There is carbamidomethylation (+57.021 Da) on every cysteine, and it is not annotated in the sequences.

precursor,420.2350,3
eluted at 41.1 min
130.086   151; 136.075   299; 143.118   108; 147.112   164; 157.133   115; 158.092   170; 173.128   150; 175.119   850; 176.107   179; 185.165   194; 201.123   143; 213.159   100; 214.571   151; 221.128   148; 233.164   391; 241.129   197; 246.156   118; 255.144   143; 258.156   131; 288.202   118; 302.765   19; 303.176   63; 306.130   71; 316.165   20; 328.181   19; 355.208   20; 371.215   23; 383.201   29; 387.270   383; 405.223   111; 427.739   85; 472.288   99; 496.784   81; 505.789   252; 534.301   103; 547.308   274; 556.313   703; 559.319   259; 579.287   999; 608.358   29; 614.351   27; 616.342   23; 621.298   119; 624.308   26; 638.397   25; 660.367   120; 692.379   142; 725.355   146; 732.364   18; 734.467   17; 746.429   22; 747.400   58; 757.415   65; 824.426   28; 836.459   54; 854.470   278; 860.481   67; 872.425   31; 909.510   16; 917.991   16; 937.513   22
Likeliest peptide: FTRPPTGDVLR
Probability correct: 99%
Could also be: nothing close
Calculated monoisotopic mass: 1257.6830 Da
Bonds covered: 9 of 10
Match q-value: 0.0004
Precursor neutral mass: 1257.683 Da
Order taken from the database: G7-D8
Annotation: 158.092: y1-NH3 | 175.119: y1 | 185.165: VL-CO internal | 213.159: VL internal | 221.128: a2 | 258.156: TR internal | 288.202: y2 | 355.208: TRP internal | 387.270: y3 | 405.223: b3 | 427.739: y8²⁺ | 496.784: y9-H2O²⁺ | 505.789: y9²⁺ | 547.308: y10-H2O²⁺ | 556.313: y10²⁺ | 559.319: y5 | 660.367: y6 | 757.415: y7 | 836.459: y8-H2O | 854.470: y8 | 872.425: b8

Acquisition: The digestion used trypsin. Spectrometer: Q Exactive.